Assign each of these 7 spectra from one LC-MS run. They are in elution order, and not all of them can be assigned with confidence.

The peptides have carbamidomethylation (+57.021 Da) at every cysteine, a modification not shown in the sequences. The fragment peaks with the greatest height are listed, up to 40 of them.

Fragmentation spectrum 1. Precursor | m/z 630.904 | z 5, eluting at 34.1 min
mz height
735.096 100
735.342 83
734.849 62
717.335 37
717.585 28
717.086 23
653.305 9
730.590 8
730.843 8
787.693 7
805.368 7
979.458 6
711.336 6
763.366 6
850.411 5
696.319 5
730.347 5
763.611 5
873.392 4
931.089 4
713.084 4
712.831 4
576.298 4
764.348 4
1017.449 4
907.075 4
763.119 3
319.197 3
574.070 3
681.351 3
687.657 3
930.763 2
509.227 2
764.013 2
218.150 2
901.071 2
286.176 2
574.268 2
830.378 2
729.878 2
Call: TIAPQNAPRDESRGRSSFYPDGGDQETAK [highly likely, 90%]
Fragment matches:
- 218.150: y2
- 286.176: b3
- 319.197: y3
- 509.227: y10^2
- 576.298: y5
- 653.305: y18^3
- 696.319: y19^3
- 805.368: y8
- 979.458: y18^2
- 1017.449: y10

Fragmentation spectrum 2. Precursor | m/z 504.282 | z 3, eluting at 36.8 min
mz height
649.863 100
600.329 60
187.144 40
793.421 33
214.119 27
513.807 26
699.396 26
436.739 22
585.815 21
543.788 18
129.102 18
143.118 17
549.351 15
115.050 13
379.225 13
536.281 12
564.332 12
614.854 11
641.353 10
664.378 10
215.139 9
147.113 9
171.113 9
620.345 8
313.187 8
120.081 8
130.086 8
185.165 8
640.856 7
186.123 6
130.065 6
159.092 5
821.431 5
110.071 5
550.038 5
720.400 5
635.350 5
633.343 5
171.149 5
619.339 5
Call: (ac)-AVVIVDDRGRPSGK [almost certain, 99%]
Fragment matches:
- 129.102: y1-H2O
- 130.086: y1-NH3
- 147.113: y1
- 186.123: y2-H2O
- 379.225: y7^2
- 436.739: y8^2
- 543.788: y10^2
- 600.329: y11^2
- 640.856: y12-H2O^2
- 641.353: y12-NH3^2
- 649.863: y12^2
- 699.396: y13^2

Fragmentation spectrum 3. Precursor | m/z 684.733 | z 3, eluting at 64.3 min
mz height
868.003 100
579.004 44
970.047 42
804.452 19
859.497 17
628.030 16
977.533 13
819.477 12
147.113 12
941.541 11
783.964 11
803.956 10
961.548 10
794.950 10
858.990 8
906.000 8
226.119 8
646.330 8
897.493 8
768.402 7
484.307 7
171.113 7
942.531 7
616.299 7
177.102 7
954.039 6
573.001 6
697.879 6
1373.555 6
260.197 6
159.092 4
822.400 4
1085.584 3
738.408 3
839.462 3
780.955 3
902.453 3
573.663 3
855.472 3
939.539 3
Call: LGFPASLQRDLTRHISLK [highly likely, 90%]
Fragment matches:
- 147.113: y1
- 171.113: b2
- 260.197: y2
- 484.307: y8^2
- 579.004: y15^3
- 628.030: y16^3
- 783.964: y13^2
- 819.477: y14^2
- 859.497: y15-NH3^2
- 868.003: y15^2
- 941.541: y16^2
- 970.047: y17^2
- 1085.584: b10

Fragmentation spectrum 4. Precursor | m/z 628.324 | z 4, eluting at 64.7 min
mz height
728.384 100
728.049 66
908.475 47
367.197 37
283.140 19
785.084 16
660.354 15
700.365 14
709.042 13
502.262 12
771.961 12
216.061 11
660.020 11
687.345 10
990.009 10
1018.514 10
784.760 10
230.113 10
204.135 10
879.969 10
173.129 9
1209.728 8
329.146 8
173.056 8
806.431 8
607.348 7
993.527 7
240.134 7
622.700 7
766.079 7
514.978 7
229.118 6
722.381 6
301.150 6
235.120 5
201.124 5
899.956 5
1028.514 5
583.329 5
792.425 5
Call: (carb)-DGLGFCALIHRHRPELIDYGK [highly likely, 90%]
Fragment matches:
- 204.135: y2
- 216.061: b2
- 301.150: a3
- 329.146: b3
- 367.197: y3
- 660.020: y16^3
- 660.354: y16^3 iso1
- 709.042: y17^3
- 728.049: y18^3
- 728.384: y18^3 iso1

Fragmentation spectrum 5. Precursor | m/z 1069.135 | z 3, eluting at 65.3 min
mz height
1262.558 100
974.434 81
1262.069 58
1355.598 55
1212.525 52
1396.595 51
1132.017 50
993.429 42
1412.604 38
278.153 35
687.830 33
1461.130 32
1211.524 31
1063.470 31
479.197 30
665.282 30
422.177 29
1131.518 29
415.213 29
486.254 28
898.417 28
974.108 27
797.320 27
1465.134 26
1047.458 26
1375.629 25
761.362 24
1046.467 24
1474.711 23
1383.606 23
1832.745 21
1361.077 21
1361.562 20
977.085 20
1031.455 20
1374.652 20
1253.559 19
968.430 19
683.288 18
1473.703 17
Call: GGGGGPGGWTCGLCHSWFPERDEYVAHMK [highly likely, 90%]
Fragment matches:
- 278.153: y2
- 415.213: y3
- 422.177: b7-H2O
- 479.197: b8-H2O
- 486.254: y4
- 665.282: b9-H2O
- 683.288: b9
- 687.830: y11^2
- 761.362: y12^2
- 974.434: y8-H2O
- 1046.467: y16^2
- 1063.470: parent-NH3^3
- 1131.518: y18^2
- 1132.017: y18^2 iso1
- 1211.524: y19^2
- 1262.069: y20^2
- 1374.652: y11
- 1383.606: y22^2

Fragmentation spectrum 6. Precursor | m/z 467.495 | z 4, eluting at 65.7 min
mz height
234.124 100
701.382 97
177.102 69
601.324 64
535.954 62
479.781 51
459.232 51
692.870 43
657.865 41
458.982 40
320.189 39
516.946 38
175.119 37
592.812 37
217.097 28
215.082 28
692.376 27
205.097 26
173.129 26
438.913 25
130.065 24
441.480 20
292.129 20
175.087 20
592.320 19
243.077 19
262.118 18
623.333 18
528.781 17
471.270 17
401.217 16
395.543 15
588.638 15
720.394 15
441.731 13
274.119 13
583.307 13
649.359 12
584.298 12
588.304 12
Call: NFGFSLQDALSRARER [highly likely, 90%]
Fragment matches:
- 175.119: y1
- 177.102: internal FG-CO
- 205.097: internal FG
- 234.124: a2
- 262.118: b2
- 274.119: internal GFS-H2O
- 292.129: internal GFS
- 320.189: y8^3
- 401.217: y10^3
- 438.913: y11^3
- 471.270: y8-NH3^2
- 479.781: y8^2
- 516.946: y13^3
- 528.781: y9-NH3^2
- 535.954: y14^3
- 592.320: y10-H2O^2
- 592.812: y10-NH3^2
- 601.324: y10^2
- 657.865: y11^2
- 692.376: y12-H2O^2
- 692.870: y12-NH3^2
- 701.382: y12^2

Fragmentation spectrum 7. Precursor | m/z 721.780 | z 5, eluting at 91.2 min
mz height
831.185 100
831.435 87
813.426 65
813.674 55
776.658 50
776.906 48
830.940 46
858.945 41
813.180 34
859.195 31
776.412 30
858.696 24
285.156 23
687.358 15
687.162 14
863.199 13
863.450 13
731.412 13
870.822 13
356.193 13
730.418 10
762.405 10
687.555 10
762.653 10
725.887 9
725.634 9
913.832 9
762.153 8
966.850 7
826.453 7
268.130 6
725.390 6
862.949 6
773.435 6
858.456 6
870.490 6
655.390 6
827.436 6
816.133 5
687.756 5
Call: (carb)-LQAFGFCEYKEPESTLRALRLLHDLQIGEK [about even, 60%]
Fragment matches:
- 268.130: b2-NH3
- 285.156: b2
- 356.193: b3
- 730.418: y19^3
- 773.435: y20^3
- 816.133: y21^3
- 870.490: y22^3
- 870.822: y22^3 iso1
- 966.850: y24^3

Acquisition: The sample was sourced from Homo sapiens. Sample details: strain: U2OS; treatment: hydroxyurea; time: 24 h; extract: His10-SUMO-2 conjugate purification (denaturing). Peptides were produced with trypsin as the protease. Fragment ions were generated by HCD.